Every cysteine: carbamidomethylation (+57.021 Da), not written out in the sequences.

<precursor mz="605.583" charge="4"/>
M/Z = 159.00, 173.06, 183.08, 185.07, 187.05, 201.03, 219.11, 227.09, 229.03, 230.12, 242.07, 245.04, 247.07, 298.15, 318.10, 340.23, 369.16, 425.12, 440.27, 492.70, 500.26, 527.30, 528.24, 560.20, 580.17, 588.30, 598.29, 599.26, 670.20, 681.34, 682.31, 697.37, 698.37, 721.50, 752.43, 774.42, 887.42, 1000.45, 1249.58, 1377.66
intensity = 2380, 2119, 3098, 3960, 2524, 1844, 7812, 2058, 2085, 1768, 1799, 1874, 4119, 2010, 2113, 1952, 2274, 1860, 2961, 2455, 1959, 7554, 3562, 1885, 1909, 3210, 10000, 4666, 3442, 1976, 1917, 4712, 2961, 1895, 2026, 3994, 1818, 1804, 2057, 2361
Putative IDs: none found
Observed mass: 2418.303 Da

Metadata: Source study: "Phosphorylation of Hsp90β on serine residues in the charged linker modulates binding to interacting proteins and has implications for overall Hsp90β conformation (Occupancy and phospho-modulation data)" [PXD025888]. The origin of the sample is Homo sapiens. The spectra were recorded on Orbitrap Fusion. MS2 resolution: low (0.5 m/z tolerance).